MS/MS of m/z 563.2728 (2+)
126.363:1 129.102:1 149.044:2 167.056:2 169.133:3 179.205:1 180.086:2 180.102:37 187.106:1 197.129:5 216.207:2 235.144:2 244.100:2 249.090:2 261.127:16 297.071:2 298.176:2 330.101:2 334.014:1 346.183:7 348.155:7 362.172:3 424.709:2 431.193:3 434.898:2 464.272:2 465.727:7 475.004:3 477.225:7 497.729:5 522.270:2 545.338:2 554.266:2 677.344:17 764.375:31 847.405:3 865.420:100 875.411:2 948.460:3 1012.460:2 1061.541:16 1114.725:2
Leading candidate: LM(+15.99)TSLSMGNR
ID confidence: 99%
Chemical formula: C44H80N14O16S2
Precursor mass error: -0.7 ppm
Intensity explained: 66%
Explained peaks: 865.42 y8 | 764.38 y7 | 677.34 y6 | 261.13 b2 | 346.18 y3 | 477.23 y4 | 497.73 y9-H2O^2 | 197.13 b2-CH4SO | 431.19 b4-H2O | 362.17 b3 | 847.41 y8-H2O | 948.46 y9-CH4SO | 1012.46 y9 | 249.09 internal M(+15.99)T | 298.18 b3-CH4SO | 554.27 precursor-H2O^2

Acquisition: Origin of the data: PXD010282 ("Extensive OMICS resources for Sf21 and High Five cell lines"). Species listed for the study: Spodoptera frugiperda and Trichoplusia ni. The sample: strain: High Five; material: cells; extract: tryptic peptides, high pH reversed-phase prefractionated; method: MaxQuant Andromeda peak list, HCD FTMS. The enzyme used for digestion was trypsin. Peaks come from MaxQuant's processed lists, in which most multiply charged fragments are given as 1+.